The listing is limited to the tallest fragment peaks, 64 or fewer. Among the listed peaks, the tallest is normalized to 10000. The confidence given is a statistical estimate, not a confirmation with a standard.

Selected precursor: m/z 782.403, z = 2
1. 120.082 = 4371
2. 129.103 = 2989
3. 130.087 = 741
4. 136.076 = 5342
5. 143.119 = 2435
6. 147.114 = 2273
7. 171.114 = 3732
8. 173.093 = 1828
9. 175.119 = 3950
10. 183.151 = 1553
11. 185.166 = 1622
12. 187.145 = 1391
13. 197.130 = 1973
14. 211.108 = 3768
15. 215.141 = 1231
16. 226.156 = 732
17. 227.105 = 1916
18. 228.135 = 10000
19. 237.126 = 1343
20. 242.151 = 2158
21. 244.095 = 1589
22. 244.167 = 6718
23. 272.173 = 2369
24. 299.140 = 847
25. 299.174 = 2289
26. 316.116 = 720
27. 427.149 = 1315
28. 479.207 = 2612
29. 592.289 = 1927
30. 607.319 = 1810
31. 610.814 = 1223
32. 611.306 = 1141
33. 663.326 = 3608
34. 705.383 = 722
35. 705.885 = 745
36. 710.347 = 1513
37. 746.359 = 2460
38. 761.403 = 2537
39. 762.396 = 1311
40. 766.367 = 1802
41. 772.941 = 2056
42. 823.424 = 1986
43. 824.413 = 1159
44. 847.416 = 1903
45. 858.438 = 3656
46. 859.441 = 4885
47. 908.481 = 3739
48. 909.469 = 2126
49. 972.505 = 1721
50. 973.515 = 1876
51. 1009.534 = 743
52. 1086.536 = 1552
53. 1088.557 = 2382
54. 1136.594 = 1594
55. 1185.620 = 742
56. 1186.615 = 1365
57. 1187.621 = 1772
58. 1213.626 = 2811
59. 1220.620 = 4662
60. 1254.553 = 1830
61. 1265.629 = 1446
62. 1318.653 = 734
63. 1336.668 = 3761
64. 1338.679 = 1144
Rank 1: VQAEDIFSTETVPK
Confidence: 0.99
Mods: none
Formula: C69H110N16O25
Theoretical neutral mass: 1562.7828 Da
Cleavages seen: 7 of 13
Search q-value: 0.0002
Observed mass: 1562.791 Da
Residues whose order the peaks leave open: V1-Q2, D5-I6, S8-V12
Fragment matches: 120.082: imm. F; 129.103: y1-H2O; 130.087: y1-NH3; 147.114: y1; 211.108: b2-NH3; 226.156: y2-H2O; 228.135: b2; 244.167: y2; 299.174: b3; 316.116: int(AED); 761.403: y7; 908.481: y8; 1136.594: y10; 1265.629: y11; 1318.653: y12-H2O; 1336.668: y12

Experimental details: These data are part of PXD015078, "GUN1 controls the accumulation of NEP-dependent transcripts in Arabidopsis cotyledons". Material from Arabidopsis thaliana was analysed. Recorded for this sample: strain: Col-0; genotype: wild type; material: seedlings (cotyledons); treatment: none (no lincomycin); time: 6 days after sowing; extract: soluble protein fraction. The protease used was trypsin. The instrument was Q Exactive.